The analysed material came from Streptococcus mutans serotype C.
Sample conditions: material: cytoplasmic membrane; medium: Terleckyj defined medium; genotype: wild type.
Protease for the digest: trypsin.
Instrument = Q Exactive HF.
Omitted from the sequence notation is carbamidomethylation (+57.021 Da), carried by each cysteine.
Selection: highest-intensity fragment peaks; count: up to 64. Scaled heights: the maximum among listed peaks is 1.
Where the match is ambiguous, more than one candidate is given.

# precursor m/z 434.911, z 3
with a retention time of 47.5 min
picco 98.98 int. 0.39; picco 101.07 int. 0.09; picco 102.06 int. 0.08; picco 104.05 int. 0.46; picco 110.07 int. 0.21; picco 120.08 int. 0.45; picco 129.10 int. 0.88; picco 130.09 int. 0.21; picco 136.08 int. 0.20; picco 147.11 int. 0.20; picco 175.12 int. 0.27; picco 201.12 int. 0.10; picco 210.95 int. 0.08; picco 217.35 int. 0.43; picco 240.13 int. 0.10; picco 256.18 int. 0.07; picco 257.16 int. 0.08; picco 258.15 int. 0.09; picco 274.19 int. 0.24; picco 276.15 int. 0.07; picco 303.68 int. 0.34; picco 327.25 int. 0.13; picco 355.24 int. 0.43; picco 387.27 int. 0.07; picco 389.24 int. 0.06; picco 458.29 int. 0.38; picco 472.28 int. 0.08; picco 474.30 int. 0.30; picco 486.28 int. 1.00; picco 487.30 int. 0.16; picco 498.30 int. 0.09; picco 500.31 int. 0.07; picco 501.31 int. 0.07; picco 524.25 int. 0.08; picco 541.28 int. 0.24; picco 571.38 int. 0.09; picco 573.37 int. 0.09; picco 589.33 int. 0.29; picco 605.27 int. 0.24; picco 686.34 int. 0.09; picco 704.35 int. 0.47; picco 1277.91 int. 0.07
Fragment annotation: 175.12 is y1; 274.19 is y2; 387.27 is y3; 474.30 is y4; 589.33 is y5; 704.35 is y6; 256.18 is b2; 355.24 is b3; 486.28 is b4; 257.16 is y2-NH3; 686.34 is y6-H2O; 120.08 is b2-NH3++; 327.25 is a3; 458.29 is a4; 201.12 is internal SI; 104.05 is immonium M
Matches:
  RVVMIDDSIVR, very high
Elemental formula: C55H99N17O17S; Calculated monoisotopic mass: 1301.7126 Da; Intensity explained: 50%; Backbone bonds with an ion: 9 of 10; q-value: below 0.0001; Measured neutral mass: 1301.711 Da